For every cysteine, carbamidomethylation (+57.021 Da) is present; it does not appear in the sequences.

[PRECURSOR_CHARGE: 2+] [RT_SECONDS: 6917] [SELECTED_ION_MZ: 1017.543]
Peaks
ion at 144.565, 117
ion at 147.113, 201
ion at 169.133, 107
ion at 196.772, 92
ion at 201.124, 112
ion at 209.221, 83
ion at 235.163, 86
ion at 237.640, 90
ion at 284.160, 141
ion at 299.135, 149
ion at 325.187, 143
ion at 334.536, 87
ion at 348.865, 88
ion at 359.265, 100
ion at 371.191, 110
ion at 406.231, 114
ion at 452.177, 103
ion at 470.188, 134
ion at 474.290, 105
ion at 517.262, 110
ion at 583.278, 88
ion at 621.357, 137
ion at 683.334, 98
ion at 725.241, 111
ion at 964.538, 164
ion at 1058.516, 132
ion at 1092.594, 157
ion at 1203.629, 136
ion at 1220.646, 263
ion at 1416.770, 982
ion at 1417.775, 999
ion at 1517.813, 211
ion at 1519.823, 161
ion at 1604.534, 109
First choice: LSTSQTPVQQTELFDLVK, probability 99%
Modifications: none
Elemental formula: C90H148N22O31
Monoisotopic mass: 2033.0681 Da
Intensity explained: 69%
Source protein: carnitine O-palmitoyltransferase (cpt1ab, A0A8C4GLE8)
Protein positions: 695-712
Species: Dicentrarchus labrax
Order taken from the database: L1-S2, T3-Q5, P7-V8, T11-L13, L16-V17
Annotation: {"y1": 147.113, "b2": 201.124, "b3-H2O": 284.160, "int. PVQ": 325.187, "y3": 359.265, "b4-H2O": 371.191, "y4": 474.290, "b5": 517.262, "y5": 621.357, "int. PVQQTE": 683.334, "y8": 964.538, "y9": 1092.594, "y10-NH3": 1203.629, "y10": 1220.646, "y12": 1416.770, "y12+i": 1417.775, "y13": 1517.813}

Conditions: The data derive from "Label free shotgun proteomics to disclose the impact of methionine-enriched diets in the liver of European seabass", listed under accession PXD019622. The sample was prepared from Dicentrarchus labrax. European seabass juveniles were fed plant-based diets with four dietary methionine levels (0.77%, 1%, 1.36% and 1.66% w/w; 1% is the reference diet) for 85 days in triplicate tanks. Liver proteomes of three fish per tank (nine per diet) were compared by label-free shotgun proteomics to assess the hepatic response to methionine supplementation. Sample conditions: material: liver; time: 85 days of feeding. Digest: trypsin. The data come from Q Exactive.